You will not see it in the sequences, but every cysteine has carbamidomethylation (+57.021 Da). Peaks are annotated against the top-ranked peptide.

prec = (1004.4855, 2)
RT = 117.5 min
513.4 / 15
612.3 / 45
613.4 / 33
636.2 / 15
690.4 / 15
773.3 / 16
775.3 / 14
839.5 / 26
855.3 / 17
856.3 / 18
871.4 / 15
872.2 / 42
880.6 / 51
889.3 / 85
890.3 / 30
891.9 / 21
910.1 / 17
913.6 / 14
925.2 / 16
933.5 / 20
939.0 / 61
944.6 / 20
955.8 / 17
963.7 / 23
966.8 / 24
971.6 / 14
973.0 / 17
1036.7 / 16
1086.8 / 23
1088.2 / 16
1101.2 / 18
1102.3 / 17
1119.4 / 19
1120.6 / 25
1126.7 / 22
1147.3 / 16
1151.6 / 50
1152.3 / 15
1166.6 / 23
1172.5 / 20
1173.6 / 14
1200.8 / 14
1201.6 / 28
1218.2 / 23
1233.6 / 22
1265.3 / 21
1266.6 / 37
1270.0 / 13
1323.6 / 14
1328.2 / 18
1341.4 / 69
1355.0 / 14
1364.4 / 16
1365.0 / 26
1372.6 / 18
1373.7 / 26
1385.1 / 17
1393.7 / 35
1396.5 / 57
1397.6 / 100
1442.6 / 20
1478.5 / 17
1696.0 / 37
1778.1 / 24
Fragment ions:
- 636.2: y5
- 1119.4: y10
- 1233.6: y11
- 1396.5: y12
- 513.4: b5
- 612.3: b6
- 775.3: b7
- 889.3: b8
- 1172.5: b11
- 1372.6: b13
- 1478.5: y13-NH3
- 871.4: b8-H2O
- 872.2: b8-NH3
- 890.3: b8 iso1
- 1173.6: b11 iso1
Peptide: DVVQAVYNDPASIEQFVN
Reliability: probable, 90%
Mods: none
Molecular formula: C89H134N22O31
Precursor mass error: -1.0 ppm
Explained intensity: 26%
Species: Schizosaccharomyces pombe
Neutral mass: 2006.956 Da
Residues whose order the peaks leave open: D1-A5, D9-A11, S12-I13, E14-N18

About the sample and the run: Sample from Schizosaccharomyces pombe OY26. Recorded for this sample: strain: oy26; material: whole cell lysate; extract: in-gel digest with AspN. The digest was prepared with Asp-N. Spectra from LTQ Orbitrap Elite, fragmentation method CID. Fragments were measured at unit resolution, so match them within 0.5 m/z.